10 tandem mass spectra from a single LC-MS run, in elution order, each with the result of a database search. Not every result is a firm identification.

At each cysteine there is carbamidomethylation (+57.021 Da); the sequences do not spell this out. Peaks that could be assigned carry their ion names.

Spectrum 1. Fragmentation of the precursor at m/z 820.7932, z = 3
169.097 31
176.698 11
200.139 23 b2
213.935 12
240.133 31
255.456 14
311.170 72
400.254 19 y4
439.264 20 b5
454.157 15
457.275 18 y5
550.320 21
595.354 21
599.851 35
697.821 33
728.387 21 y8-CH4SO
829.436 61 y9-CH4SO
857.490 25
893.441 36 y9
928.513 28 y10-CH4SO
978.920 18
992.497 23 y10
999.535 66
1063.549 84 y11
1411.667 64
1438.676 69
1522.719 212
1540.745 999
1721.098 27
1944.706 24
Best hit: AKPAAAKGVYVKNVAVTSTM(ox)GPGVK [fairly high]

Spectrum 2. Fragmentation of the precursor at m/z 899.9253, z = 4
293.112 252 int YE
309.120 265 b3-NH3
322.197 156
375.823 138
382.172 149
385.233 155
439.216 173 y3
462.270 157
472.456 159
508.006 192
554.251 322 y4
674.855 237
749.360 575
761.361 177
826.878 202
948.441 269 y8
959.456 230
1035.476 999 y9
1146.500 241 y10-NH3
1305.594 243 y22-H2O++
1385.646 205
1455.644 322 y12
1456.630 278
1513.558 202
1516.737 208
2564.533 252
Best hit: NPNTVSEVQELSESRFQPVYEQSGLSHDYEK [low]

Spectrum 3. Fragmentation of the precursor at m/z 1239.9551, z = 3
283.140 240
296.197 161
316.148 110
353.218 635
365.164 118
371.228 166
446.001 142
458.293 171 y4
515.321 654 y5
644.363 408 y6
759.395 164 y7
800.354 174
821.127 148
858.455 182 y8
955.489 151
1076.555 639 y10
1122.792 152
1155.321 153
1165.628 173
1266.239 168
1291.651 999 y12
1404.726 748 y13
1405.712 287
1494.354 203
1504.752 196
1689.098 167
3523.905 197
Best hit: VLKSAIANAEHNYEM(ox)DANNLVISQAFVDEGPTLK [low]

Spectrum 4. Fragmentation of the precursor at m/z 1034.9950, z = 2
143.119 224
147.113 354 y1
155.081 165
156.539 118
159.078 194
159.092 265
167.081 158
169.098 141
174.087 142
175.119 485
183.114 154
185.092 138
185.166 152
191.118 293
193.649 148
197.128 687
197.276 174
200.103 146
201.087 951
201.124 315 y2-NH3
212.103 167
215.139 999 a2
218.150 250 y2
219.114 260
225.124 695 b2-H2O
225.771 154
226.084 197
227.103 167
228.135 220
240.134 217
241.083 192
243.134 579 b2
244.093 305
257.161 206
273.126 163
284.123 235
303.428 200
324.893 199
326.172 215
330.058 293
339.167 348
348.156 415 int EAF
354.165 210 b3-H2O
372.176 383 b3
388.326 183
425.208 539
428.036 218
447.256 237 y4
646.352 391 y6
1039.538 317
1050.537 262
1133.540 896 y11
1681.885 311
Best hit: ELEAFAQFGSDLDQATQAK [fairly high]

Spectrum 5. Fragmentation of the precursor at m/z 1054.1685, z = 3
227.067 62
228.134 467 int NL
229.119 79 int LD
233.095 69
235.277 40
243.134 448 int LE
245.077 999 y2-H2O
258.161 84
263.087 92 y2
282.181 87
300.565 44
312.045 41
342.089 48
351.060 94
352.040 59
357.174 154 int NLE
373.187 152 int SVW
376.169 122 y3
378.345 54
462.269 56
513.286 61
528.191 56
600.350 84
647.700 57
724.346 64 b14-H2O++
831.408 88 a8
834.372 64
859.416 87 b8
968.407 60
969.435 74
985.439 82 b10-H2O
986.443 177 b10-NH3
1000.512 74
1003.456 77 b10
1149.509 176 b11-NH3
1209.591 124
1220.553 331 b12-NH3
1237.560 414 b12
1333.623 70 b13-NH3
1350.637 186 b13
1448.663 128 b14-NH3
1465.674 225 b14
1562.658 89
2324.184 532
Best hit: QSGLGREMGSYALDNYTEVKSVWVNLED [fairly high]

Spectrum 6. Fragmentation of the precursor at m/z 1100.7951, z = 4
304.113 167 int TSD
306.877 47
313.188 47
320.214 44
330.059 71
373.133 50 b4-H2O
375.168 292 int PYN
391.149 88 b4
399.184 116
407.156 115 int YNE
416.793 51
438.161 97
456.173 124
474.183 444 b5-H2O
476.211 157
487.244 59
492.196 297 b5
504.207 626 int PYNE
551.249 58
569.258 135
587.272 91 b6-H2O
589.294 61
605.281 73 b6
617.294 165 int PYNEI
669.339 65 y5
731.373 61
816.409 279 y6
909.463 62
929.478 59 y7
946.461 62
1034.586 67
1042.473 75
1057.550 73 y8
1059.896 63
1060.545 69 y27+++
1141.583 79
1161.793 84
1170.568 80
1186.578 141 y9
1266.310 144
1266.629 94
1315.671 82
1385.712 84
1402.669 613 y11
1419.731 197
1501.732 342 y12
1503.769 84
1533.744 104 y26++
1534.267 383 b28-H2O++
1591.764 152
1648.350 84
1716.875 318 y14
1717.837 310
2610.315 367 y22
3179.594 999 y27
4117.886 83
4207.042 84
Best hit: STSDTIPYNEILNDNISLEHEAKVSKVSEEQLFYLMSR [fairly high]

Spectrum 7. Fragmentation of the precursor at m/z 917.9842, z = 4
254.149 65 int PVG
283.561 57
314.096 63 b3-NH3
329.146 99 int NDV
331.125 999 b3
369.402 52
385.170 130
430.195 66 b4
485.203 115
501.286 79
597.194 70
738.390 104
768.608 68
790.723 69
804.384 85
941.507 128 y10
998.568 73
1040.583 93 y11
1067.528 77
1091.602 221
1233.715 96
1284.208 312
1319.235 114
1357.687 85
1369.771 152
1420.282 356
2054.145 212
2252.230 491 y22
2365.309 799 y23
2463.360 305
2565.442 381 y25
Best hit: TNDVAGDGTTTATVLAQAMIREGLKNVTAGANPVGVR [low]

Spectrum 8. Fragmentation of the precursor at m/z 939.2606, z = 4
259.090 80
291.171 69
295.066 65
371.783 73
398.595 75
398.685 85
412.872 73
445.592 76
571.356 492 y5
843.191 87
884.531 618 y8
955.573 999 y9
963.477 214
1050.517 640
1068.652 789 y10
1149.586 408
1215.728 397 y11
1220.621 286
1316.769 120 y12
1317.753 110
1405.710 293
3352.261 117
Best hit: IVINMGVGDAVQNAKAIDSAVEELTFIAGQKPVVTR [low]

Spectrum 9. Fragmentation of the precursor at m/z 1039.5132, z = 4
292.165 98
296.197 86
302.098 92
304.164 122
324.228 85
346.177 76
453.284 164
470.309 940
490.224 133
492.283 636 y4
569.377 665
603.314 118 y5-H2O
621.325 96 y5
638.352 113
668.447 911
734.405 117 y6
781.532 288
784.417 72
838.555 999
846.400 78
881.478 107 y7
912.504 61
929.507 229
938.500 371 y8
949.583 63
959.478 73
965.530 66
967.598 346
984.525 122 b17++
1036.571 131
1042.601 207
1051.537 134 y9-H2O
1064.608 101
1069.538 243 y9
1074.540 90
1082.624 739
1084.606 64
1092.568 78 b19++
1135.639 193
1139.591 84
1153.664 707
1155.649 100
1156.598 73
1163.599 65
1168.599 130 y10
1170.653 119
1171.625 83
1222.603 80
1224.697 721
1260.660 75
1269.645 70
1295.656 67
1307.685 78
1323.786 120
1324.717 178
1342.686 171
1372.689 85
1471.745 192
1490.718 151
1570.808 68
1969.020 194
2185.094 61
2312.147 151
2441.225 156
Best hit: VSKVSEEQLFYLMSRGISEEEATEMIVMGFIEPFTK [fairly high]

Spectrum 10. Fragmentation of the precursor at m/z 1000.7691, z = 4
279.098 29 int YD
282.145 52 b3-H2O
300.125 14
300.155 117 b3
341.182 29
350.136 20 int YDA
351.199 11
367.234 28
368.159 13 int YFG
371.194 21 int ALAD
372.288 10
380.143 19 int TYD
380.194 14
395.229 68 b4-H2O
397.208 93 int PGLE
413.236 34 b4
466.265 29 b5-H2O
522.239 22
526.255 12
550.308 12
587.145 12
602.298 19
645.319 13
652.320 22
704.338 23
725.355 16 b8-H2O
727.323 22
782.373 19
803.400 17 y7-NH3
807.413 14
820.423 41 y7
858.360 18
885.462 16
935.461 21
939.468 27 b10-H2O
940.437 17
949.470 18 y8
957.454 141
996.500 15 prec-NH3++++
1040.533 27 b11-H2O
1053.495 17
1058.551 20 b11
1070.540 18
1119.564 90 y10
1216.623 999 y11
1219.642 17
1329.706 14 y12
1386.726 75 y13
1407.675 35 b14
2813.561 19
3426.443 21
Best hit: EVALADGSTLTYDALVVGLGSVTAYFGIPGLEENSMVLK [fairly high]

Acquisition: Proteomics-type runs of Bacillus samples. Sample details: organism: Bacillus sp. Digestion was done with trypsin.